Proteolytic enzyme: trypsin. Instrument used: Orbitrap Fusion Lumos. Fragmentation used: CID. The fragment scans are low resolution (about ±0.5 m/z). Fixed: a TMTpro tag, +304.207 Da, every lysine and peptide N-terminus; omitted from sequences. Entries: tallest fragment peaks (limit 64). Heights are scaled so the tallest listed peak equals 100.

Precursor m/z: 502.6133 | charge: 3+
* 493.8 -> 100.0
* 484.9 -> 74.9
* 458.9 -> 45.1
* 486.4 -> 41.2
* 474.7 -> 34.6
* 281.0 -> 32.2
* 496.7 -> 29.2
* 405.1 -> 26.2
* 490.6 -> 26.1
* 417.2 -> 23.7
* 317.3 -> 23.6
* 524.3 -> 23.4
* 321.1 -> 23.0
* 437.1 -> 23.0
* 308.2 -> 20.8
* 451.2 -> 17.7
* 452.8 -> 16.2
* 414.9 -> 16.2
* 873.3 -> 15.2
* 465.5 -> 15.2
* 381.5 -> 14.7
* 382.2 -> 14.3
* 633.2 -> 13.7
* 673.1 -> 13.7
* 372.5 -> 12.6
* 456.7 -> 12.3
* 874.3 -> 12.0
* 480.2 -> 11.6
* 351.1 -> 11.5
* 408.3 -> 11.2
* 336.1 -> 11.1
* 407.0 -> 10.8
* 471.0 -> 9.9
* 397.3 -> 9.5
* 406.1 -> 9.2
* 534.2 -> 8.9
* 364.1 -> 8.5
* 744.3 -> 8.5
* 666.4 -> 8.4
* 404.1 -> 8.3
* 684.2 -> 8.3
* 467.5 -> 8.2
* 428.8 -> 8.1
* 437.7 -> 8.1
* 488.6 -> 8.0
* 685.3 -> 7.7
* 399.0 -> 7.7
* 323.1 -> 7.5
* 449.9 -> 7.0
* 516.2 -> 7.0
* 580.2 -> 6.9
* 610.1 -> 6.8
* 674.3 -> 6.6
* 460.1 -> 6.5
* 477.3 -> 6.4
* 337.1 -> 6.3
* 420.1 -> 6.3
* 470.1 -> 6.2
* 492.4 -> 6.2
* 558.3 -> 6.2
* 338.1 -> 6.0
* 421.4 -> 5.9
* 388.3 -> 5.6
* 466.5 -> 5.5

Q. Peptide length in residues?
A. Length: 11 residues.

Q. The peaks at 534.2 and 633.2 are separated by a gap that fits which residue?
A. The match is valine (V): gap 99.0, residue mass 99.1.

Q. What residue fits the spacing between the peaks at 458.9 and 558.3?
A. Delta = 99.4; match: valine (V) (residue mass 99.1).

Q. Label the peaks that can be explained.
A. 458.9: y_4; 558.3: y_5 +V; 673.1: y_6 +D; 372.5: y_7++ +A; 873.3: y_8 +E; 437.1: y_8++; 486.4: y_9++ +V; 534.2: b_2 +QT; 633.2: b_3 +V; 417.2: b_5++ +EA; 474.7: b_6++ +D; 524.3: b_7++ +V; 666.4: b_10++ +NGL; 516.2: b_2-H2O; 405.1: a_1; 744.3: y_7 or b_4-H2O; 496.7: parent-H2O+++; 674.3: y_6 M+1

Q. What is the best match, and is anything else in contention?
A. QTVEADVNGLR - 99%

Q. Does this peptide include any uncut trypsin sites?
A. Count: 0.

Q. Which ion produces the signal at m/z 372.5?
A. The ion y_7++ accounts for m/z 372.5: the last 7 residues (ADVNGLR), charge 2+.

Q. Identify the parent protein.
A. Keratin, type I cytoskeletal 16 (KRT16, P08779), residues 214 to 224.

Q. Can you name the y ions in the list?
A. y4, y5, y6, y7, y8 and y9.